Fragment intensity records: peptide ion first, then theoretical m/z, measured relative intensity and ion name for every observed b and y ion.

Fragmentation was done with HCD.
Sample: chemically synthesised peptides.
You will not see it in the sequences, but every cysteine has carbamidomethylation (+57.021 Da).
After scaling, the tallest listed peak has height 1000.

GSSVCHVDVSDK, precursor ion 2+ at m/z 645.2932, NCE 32
pic 145.061 intensité 100 "b2", pic 147.113 intensité 510 "y1", pic 232.093 intensité 190 "b3", pic 262.140 intensité 480 "y2", pic 331.161 intensité 230 "b4",
pic 349.172 intensité 720 "y3", pic 400.201 intensité 110 "y7²⁺", pic 448.240 intensité 650 "y4", pic 471.211 intensité 60 "b9²⁺", pic 480.216 intensité 590 "y8²⁺",
pic 491.192 intensité 30 "b5", pic 529.750 intensité 310 "y9²⁺", pic 563.267 intensité 620 "y5", pic 573.266 intensité 510 "y10²⁺", pic 616.782 intensité 200 "y11²⁺",
pic 628.251 intensité 300 "b6", pic 662.336 intensité 550 "y6", pic 727.319 intensité 320 "b7", pic 799.394 intensité 860 "y7", pic 842.346 intensité 540 "b8",
pic 941.415 intensité 380 "b9", pic 959.425 intensité 1000 "y8", pic 1028.447 intensité 100 "b10", pic 1058.494 intensité 200 "y9", pic 1143.474 intensité 240 "b11",
pic 1145.526 intensité 100 "y10"

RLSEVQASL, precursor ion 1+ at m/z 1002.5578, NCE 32
pic 270.192 intensité 120 "b2", pic 357.224 intensité 160 "b3", pic 486.267 intensité 1000 "b4", pic 585.336 intensité 360 "b5", pic 713.394 intensité 380 "b6",
pic 784.431 intensité 430 "b7", pic 871.463 intensité 780 "b8"

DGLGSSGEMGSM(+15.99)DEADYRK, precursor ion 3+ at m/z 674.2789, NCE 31
pic 147.113 intensité 130 "y1", pic 173.056 intensité 180 "b2", pic 286.140 intensité 260 "b3", pic 303.214 intensité 40 "y2", pic 343.161 intensité 90 "b4",
pic 430.193 intensité 50 "b5", pic 466.277 intensité 480 "y3", pic 581.304 intensité 160 "y4", pic 594.253 intensité 210 "y10²⁺", pic 652.341 intensité 200 "y5",
pic 659.774 intensité 260 "y11²⁺", pic 724.295 intensité 110 "y12²⁺", pic 752.806 intensité 370 "y13²⁺", pic 781.384 intensité 230 "y6", pic 796.322 intensité 400 "y14²⁺",
pic 839.838 intensité 240 "y15²⁺", pic 868.349 intensité 1000 "y16²⁺", pic 896.411 intensité 260 "y7", pic 1043.446 intensité 60 "y8", pic 1130.478 intensité 90 "y9",
pic 1187.500 intensité 230 "y10", pic 1318.540 intensité 100 "y11"